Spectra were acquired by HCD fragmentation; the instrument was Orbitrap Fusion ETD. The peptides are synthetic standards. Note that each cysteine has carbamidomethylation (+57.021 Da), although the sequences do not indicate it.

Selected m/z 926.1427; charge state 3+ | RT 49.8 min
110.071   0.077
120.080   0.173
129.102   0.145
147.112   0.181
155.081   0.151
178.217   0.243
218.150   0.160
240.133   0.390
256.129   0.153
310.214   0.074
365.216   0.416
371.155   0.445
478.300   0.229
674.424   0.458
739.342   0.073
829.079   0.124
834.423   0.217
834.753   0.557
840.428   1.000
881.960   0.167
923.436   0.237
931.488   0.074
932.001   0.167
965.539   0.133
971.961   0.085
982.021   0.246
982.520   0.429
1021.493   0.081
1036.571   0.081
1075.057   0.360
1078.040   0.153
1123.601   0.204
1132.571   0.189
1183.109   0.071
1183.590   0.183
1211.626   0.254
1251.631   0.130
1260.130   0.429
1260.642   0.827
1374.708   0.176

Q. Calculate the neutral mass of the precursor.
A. 2775.406 Da, which is the difference m/z − 1.00728 multiplied by 3.

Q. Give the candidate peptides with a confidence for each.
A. GSLPGTDWTVFQINHSAYQPVIFAK, secure

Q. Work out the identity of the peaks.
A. {"147.112": "y1", "218.150": "y2", "365.216": "y3", "478.300": "y4", "674.424": "y6", "965.539": "y8", "1036.571": "y9", "1123.601": "y10", "1260.642": "y11", "1374.708": "y12", "881.960": "y15^2+", "931.488": "y16^2+", "982.021": "y17^2+", "1075.057": "y18^2+", "1132.571": "y19^2+", "1183.109": "y20^2+", "1211.626": "y21^2+", "1260.130": "y22^2+", "840.428": "y22^3+", "129.102": "y1-H2O", "1251.631": "y22-NH3^2+", "240.133": "b3-H2O", "155.081": "int(PG)", "256.129": "int(PGT)", "310.214": "int(PVI)", "371.155": "int(PGTD)", "110.071": "imm. H", "120.080": "imm. F", "982.520": "y17^2+ M+1"}